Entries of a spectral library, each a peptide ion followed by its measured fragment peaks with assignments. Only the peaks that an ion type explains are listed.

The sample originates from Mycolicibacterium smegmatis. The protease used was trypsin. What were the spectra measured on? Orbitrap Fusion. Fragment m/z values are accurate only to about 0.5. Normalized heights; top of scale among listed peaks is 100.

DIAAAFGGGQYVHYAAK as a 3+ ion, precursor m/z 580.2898
120.23	11	immonium F
129.14	28	y1-H2O
136.12	32	immonium Y
147.12	20	y1
201.15	100	a2
218.20	12	y2
229.14	33	b2
289.21	10	y3
300.12	27	b3
371.24	9	b4
452.34	10	y4
575.91	20	y11²⁺ or b12²⁺
589.31	13	y5 or b6
688.33	9	y6
812.61	12	y16²⁺
851.48	9	y7
1150.58	16	y11 or b12
Reliability: 0.99

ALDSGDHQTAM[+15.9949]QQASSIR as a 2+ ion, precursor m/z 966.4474
175.07	42	y1
288.25	18	y2
375.25	27	y3
462.27	39	y4
533.39	29	y5
661.38	30	y6
668.34	33	a7
678.40	16	b7-H2O
687.55	43	y12²⁺
696.37	34	b7
789.51	27	y7
816.83	33	y15²⁺
824.44	44	b8
825.38	14	b8 isotope
874.51	19	y16²⁺
925.69	100	b9
957.68	55	p-H2O²⁺
996.54	14	b10
1007.59	13	y9
1108.64	36	y10
1236.70	25	y11
Reliability: 0.99

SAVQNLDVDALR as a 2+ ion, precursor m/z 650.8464
131.08	27	a2
141.12	23	b2-H2O
159.02	54	b2
175.20	57	y1
258.24	16	b3
359.25	60	y3
401.26	25	y7²⁺
474.41	23	y4
573.31	79	y5
574.30	14	y5 isotope
642.24	33	p-H2O²⁺
688.39	81	y6
689.27	22	y6 isotope
801.48	72	y7
898.53	19	y8-NH3
915.50	100	y8
916.37	30	y8 isotope
1043.58	67	y9
1044.57	19	y9 isotope
Reliability: 0.99

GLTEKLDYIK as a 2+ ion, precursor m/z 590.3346
129.08	76	y1-H2O
136.05	100	immonium Y
143.09	52	a2
147.13	92	y1
171.09	30	b2
423.26	32	y3
505.21	44	y8²⁺
581.42	48	p-H2O²⁺
651.46	19	y5
757.44	25	b7
779.51	33	y6
920.50	19	b8
1009.45	35	y8
Reliability: 0.99

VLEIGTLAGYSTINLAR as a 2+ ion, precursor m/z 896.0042
136.17	22	immonium Y
175.19	33	y1
185.17	69	a2
213.20	75	b2
246.03	18	y2
342.17	57	b3
774.49	24	y7
937.44	17	y8
994.50	72	y9
995.51	57	y9 isotope
1065.56	100	y10
1066.60	44	y10 isotope
1178.77	19	y11
1179.69	18	y11 isotope
1336.68	51	y13
1337.73	34	y13 isotope
Reliability: 0.99